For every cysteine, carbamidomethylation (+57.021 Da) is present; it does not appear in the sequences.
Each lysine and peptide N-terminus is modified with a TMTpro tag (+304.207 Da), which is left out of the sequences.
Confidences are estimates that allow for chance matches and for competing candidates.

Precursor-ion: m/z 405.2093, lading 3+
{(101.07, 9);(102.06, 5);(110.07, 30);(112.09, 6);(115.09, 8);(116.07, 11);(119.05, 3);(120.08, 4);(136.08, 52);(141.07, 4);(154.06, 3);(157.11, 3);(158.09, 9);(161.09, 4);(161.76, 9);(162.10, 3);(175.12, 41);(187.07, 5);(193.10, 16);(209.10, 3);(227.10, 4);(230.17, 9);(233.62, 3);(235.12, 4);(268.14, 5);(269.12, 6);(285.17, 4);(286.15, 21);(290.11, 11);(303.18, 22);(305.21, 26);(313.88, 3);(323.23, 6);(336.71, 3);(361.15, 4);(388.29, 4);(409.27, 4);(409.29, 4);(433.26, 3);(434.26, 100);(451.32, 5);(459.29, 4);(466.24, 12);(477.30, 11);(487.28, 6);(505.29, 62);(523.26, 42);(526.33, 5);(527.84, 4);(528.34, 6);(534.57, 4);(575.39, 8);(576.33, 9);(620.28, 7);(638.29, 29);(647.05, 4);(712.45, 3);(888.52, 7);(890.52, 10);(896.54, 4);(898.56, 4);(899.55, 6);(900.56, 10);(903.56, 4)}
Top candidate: EAADGYQR
Confidence: 99%
Other candidates: none in contention
Modified residues: only the fixed ones
Share of listed intensity explained: 65%
Backbone bonds with an ion: 7 of 7
Taxon: Homo sapiens
Precursor neutral mass: 1212.606 Da
Peaks accounted for: 434.26 b1, 505.29 b2, 136.08 immonium Y, 523.26 y4, 175.12 y1, 638.29 y5, 305.21 intact tag, 303.18 y2, 286.15 y2-NH3, 466.24 y3, 477.30 a2, 101.07 immonium Q, 576.33 b3, 158.09 y1-NH3, 620.28 y5-H2O, 112.09 immonium R-NH3, 487.28 b2-H2O, 102.06 immonium E, 187.07 int AD, 285.17 y2-H2O, 233.62 y3++, 157.11 y1-H2O

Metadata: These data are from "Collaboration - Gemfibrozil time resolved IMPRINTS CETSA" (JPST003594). The sample was prepared from Homo sapiens. Time-resolved IMPRINTS-CETSA (thermal shift proteomics) study of PC3 prostate cancer cells treated with 1 mM gemfibrozil, to find proteins whose thermal stability changes over time after treatment. DMSO control and four treatment times (30 min, 2 h, 6 h, 12 h) in three biological replicates were TMT16-multiplexed per heating temperature and fractionated before LC-MS. Sample conditions: strain: PC3; fraction: 17. The enzyme used for digestion was trypsin. Mass spectrometer: Q Exactive. Fragmentation method: HCD.